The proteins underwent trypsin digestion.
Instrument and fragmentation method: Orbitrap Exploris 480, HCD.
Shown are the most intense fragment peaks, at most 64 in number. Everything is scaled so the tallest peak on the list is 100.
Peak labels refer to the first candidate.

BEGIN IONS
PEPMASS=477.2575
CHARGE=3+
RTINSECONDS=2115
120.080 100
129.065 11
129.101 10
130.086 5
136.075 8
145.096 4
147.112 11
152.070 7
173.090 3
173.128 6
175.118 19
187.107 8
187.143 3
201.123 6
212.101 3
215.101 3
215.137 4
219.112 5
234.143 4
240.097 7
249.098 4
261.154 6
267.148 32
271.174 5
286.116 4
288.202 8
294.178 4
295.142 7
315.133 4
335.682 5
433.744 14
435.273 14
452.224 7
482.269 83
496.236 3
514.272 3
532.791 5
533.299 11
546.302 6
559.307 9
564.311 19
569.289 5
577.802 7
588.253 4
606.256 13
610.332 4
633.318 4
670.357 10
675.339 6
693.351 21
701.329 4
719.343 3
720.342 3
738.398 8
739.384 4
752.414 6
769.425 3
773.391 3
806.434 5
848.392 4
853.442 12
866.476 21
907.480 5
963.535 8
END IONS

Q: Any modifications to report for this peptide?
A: No reportable modification.

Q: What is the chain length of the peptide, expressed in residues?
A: Length: 13 residues.

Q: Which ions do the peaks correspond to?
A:
120.080	imm. F
482.269	y9 2+
267.148	a2
866.476	y8
175.118	y1
433.744	y8 2+
533.299	y5
670.357	y6
559.307	y11-H2O 2+
963.535	y9
295.142	b2
201.123	internal LS
173.128	internal LS-CO
532.791	y10 2+
219.112	internal FA
335.682	y6 2+
145.096	internal AT-CO
215.137	internal TL
294.178	internal PPV
769.425	y7
173.090	internal AT
187.143	internal TL-CO

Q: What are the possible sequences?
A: FFATPPVHGTLSR
Assignment confidence: confident
Competing matches: none close

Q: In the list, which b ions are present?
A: b2.

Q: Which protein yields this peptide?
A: Sorbitol dehydrogenase (CELE_R04B5.5, Q21702), residues 115 to 127.